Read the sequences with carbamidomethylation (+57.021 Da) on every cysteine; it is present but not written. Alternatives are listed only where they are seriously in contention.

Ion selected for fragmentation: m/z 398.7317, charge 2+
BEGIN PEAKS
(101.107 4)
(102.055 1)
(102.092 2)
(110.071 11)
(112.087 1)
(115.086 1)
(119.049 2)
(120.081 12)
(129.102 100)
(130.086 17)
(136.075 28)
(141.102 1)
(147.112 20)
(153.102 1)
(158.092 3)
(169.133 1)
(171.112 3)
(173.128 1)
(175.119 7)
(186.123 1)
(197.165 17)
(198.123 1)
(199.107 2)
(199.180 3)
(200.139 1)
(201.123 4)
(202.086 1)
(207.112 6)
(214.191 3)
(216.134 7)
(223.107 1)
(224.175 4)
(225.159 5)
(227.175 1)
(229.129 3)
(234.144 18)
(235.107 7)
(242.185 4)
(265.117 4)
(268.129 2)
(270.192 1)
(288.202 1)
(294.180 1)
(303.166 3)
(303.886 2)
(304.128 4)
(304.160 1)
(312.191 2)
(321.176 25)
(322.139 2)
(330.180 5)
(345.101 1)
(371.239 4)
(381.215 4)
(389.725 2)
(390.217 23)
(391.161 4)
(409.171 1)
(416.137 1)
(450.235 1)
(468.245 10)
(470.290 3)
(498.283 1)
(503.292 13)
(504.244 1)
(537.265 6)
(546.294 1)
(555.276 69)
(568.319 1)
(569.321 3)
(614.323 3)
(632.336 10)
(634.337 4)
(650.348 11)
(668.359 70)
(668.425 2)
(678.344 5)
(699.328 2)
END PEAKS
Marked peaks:
mz,ion
147.112,y1
234.144,y2
321.176,y3
468.245,y4
555.276,y5
668.359,y6
242.185,b2
650.348,b6
129.102,y1-H2O
130.086,y1-NH3
216.134,y2-H2O
303.166,y3-H2O
450.235,y4-H2O
537.265,y5-H2O
224.175,b2-H2O
225.159,b2-NH3
312.191,b3-NH3
546.294,b5-NH3
632.336,b6-H2O
101.107,a1
214.191,a2
389.725,precursor-H2O++
390.217,precursor-NH3++
173.128,int(LS-CO)
201.123,int(LS)
207.112,int(SF-CO)
235.107,int(SF)
304.128,int(SFS-H2O)
322.139,int(SFS)
409.171,int(SFSS)
120.081,F immonium
Leading candidate: KLSFSSK
Match confidence: 99%
Precursor mass error: -0.3 ppm; Share of listed intensity explained: 73%; Backbone bonds with an ion: 6 of 6; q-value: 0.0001; Protein's organism: Homo sapiens; Order not shown by the fragments: none

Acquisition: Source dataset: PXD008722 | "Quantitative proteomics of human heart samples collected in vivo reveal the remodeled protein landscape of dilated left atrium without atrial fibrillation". Species: Homo sapiens. The sample: material: right atrium biopsy; clinical group: mitral valve regurgitation; fraction: 12. Digestion: trypsin. How were the spectra acquired? On Q Exactive, using HCD.